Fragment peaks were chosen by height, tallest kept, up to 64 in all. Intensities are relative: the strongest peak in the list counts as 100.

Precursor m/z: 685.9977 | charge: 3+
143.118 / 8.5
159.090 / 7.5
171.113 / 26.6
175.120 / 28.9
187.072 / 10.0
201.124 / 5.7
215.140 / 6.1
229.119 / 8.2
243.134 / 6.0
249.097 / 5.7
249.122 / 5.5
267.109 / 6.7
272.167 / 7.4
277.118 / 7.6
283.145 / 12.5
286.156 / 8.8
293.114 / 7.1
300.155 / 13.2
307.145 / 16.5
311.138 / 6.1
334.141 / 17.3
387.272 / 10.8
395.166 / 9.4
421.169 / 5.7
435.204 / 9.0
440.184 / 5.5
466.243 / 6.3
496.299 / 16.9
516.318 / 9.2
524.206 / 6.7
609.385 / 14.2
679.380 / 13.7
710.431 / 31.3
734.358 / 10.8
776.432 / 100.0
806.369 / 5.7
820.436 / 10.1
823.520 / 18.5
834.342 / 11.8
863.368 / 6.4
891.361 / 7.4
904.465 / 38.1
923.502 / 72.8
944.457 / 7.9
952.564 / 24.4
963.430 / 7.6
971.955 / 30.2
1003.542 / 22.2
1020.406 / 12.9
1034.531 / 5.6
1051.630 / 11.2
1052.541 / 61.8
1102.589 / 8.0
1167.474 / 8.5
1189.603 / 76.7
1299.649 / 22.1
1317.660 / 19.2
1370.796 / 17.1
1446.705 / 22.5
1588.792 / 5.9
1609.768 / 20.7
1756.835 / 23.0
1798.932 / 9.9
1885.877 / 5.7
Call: IGEFYEQHEFPYEIVR (secure)
Mods: none
Theoretical neutral mass: 2054.9738 Da
Matched intensity: 64%
Backbone bonds with an ion: 14 of 15
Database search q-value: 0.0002
Protein match: Acyl-CoA dehydrogenase (mmgC11, A0ABY3Z5Q7)
Species: Streptomyces rimosus
Observed mass: 2054.971 Da
Stretches of unproven order: I14-V15
Fragment annotation: 175.120 (y1 +R), 387.272 (y3 +IV), 516.318 (y4 +E), 679.380 (y5 +Y), 776.432 (y6 +P), 923.502 (y7 +F), 1052.541 (y8 +E), 1189.603 (y9 +H), 1317.660 (y10 +Q), 1446.705 (y11 +E), 1609.768 (y12 +Y), 1756.835 (y13 +F), 1885.877 (y14 +E), 971.955 (y15^2 +G), 171.113 (b2 +IG), 300.155 (b3 +E), 1034.531 (y8-H2O), 1299.649 (y10-H2O), 143.118 (a2), 187.072 (int. GE), 215.140 (int. EI-CO), 243.134 (int. EI), 249.097 (int. HE-H2O), 249.122 (int. EF-CO), 267.109 (int. HE), 277.118 (int. EF), 283.145 (int. FY-CO), 293.114 (int. YE), 311.138 (int. FY), 334.141 (int. GEF), 395.166 (int. EQH), 421.169 (int. YEQ), 440.184 (int. EFY)

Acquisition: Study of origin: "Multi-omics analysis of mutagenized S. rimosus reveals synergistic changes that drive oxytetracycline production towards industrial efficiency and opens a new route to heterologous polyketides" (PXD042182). The biological source of the sample is Streptomyces rimosus subsp. rimosus. Sample details: material: cells. The proteins were cleaved with trypsin. Instrument used: Q Exactive HF. These are deconvoluted peaks, so an ion of higher charge, the precursor included, can appear at its 1+ m/z.